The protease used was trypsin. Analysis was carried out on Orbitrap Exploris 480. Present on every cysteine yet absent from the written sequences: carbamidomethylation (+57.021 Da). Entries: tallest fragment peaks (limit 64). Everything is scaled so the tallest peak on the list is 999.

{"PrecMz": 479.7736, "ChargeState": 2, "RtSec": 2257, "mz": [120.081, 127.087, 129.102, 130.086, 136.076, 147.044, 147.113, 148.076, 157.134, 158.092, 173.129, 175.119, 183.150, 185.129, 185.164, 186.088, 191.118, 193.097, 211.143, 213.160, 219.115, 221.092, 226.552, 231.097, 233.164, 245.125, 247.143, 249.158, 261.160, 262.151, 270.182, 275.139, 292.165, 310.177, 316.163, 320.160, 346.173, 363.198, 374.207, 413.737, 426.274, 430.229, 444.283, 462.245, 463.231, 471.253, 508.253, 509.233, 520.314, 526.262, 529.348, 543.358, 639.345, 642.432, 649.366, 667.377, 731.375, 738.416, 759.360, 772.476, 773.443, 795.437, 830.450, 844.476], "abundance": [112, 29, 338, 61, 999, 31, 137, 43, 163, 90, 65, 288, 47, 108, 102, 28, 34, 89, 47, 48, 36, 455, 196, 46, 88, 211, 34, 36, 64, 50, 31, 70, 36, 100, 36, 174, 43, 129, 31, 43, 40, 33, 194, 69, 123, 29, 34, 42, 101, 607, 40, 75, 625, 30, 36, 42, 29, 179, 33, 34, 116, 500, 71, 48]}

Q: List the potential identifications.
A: KYFPIYK (almost certain, 98%)

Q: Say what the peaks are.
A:
- 147.113: y_1
- 310.177: y_2
- 520.314: y_4
- 667.377: y_5
- 830.450: y_6
- 292.165: b_2
- 649.366: b_5
- 129.102: y_1-H2O
- 130.086: y_1-NH3
- 275.139: b_2-NH3
- 471.253: p-NH3++
- 374.207: PIY internal
- 120.081: imm. F
- 136.076: imm. Y
Likely co-fragmented peptide: YGVIYTSR (2+), giving y_1 175.119, b_2 221.092, y_2 262.151, b_3 320.160, y_3 363.198, y_4 526.262, y_5 639.345, y_6 738.416, y_7 795.437